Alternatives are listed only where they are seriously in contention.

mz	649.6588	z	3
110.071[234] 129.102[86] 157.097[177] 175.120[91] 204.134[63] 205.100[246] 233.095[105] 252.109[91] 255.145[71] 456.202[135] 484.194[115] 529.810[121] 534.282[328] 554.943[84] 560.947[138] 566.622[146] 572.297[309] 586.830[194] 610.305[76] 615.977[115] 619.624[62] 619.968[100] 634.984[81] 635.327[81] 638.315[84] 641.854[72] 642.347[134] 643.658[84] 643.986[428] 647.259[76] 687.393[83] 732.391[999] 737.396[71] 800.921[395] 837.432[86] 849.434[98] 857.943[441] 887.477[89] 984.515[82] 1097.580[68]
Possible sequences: {"TMNHYQNGPTVIRYPR": "fairly high"}
PTMs: none; Formula: C85H131N27O24S; Calculated monoisotopic mass: 1945.9581 Da; Error: -1.8 ppm; Intensity explained: 76%; Bond coverage: 8 of 15; Source protein: 1-deoxy-D-xylulose-5-phosphate synthase (dxs, B2UMV1); Location: 464-479; Neutral mass: 1945.955 Da; Residues the ladder does not order: G8-P15
Fragment matches: 110.07 imm(H), 175.12 y1+, 205.10 a2+, 233.10 b2+, 252.11 internal NH, 255.15 y2-NH3+, 456.20 a4+, 484.19 b4+, 529.81 y9++, 534.28 y13+++, 572.30 y14+++, 586.83 y10++, 615.98 y15+++, 641.85 y11-H2O++, 642.35 y11-NH3++, 643.66 precursor-H2O+++, 643.99 precursor-NH3+++, 647.26 b5+, 687.39 y5-NH3+, 732.39 y12++, 800.92 y13++, 849.43 y14-NH3++, 857.94 y14++

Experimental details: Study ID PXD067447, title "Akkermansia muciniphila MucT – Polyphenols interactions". Organism: Akkermansia muciniphila ATCC BAA-835. Conditions of this sample: strain: MucT (ATCC BAA-835); material: cells; medium: basal medium; treatment: vehicle control; time: 21 h. Proteins were cut into peptides with trypsin. Which instrument and fragmentation? Orbitrap Exploris 480 and HCD.